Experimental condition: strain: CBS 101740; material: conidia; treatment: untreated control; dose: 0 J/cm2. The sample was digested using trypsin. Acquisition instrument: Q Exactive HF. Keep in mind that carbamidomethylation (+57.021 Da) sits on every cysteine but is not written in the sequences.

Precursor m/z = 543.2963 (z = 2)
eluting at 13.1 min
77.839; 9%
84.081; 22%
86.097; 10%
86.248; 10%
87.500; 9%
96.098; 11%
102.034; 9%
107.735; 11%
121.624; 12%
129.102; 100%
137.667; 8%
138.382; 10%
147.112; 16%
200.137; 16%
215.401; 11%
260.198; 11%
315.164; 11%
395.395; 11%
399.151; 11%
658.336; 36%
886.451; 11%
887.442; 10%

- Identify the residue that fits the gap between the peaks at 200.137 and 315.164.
  Gap 115.027: aspartate (D), residue mass 115.027.

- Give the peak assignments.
  147.112 y1 +K
260.198 y2 +L
658.336 y6
886.451 y8 +DI
200.137 b2 +AK
315.164 b3 +D
129.102 y1-18
399.151 int PADD
84.081 imm(K-17)
86.097 imm(L/I)

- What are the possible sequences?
  AKDIPADDLK
Posterior probability: 0.99

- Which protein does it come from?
  Uncharacterized protein (ASPBRDRAFT_147034, A0A1L9UST2), residues 264 to 273.

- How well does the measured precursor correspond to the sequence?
  The theoretical m/z is 543.2955, which gives an error of +1.5 ppm.